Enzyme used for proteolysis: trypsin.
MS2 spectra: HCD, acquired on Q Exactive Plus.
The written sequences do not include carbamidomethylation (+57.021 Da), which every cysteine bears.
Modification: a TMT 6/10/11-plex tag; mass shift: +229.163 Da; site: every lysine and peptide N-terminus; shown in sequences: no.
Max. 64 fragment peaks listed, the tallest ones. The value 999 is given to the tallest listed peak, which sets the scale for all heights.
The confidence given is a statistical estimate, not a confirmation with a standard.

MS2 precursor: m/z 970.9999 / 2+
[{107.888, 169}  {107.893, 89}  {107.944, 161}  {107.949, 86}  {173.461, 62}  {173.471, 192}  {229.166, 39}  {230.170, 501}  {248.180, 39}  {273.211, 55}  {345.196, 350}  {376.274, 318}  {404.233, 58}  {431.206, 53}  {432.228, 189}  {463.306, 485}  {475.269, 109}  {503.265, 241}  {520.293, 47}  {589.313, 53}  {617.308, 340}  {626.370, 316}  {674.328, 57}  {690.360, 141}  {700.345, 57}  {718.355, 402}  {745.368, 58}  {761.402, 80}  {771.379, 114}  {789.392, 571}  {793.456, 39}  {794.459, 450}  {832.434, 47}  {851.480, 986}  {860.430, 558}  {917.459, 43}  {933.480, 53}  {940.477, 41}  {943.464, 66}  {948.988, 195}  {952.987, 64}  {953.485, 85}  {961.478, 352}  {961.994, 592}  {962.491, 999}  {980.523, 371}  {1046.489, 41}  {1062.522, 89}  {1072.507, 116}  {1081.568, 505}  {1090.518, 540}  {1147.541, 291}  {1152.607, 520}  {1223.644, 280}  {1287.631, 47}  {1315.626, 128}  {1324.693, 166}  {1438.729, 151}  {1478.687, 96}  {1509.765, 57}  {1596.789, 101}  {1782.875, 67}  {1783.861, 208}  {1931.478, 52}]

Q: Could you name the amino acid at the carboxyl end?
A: K (lysine).

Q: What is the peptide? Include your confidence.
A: DSANTAATEGPAYSK
P(correct): 0.99

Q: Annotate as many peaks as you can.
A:
230.170: whole tag
345.196: b(1)
376.274: y(1)
404.233: a(2)
432.228: b(2)
463.306: y(2)
475.269: a(3)
503.265: b(3)
589.313: a(4)
617.308: b(4)
626.370: y(3)
690.360: a(5)
700.345: b(5)-18
718.355: b(5)
761.402: a(6)
771.379: b(6)-18
789.392: b(6)
794.459: y(5)
832.434: a(7)
851.480: y(6)
860.430: b(7)
933.480: a(8)
943.464: b(8)-18
961.478: b(8)
961.994: parent-18^2
962.491: parent-17^2
980.523: y(7)
1062.522: a(9)
1072.507: b(9)-18
1081.568: y(8)
1090.518: b(9)
1147.541: b(10)
1152.607: y(9)
1223.644: y(10)
1287.631: a(12)
1315.626: b(12)
1324.693: y(11)
1438.729: y(12)
1478.687: b(13)
1509.765: y(13)
1596.789: y(14)

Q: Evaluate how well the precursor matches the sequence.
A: The computed m/z is 971.0019; the error is therefore -2.1 ppm.

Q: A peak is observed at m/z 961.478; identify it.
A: Peak m/z 961.478 -> b(8): the first 8 residues (DSANTAAT), charge 1+.

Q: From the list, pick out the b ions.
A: b1, b2, b3, b4, b5, b6, b7, b8, b9, b10, b12 and b13.